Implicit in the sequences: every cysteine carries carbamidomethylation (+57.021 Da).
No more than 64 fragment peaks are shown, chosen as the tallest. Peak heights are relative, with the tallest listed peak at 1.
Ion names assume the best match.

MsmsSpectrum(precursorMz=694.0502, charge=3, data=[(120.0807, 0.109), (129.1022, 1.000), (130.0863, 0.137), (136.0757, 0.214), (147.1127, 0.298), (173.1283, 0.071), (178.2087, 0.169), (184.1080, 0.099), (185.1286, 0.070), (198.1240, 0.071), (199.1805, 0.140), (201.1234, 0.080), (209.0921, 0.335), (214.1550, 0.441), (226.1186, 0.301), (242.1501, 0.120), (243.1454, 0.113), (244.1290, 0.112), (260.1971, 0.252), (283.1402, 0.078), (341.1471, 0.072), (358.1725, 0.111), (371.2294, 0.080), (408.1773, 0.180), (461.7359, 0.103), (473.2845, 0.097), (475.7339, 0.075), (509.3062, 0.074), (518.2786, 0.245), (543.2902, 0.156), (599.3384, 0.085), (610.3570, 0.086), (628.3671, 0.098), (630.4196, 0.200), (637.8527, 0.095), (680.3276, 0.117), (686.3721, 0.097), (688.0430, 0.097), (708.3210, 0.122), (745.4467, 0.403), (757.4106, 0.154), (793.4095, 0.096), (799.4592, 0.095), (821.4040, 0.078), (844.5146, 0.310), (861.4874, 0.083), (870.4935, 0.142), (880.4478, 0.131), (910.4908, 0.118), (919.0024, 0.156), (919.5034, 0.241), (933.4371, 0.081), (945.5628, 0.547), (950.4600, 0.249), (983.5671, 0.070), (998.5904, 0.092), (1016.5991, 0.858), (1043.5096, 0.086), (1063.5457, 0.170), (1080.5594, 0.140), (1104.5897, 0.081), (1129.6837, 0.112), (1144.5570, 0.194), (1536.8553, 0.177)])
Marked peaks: no ion series assigned
Ranked matches: no reliable match
Observed mass: 2079.129 Da

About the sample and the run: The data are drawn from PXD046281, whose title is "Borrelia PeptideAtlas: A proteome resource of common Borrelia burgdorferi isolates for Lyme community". The analysed material came from Borreliella burgdorferi. Sample conditions: run type: fraction series; strain: B31-5A4; extract: total proteome, high pH reversed-phase fractionation; fraction: fraction 5.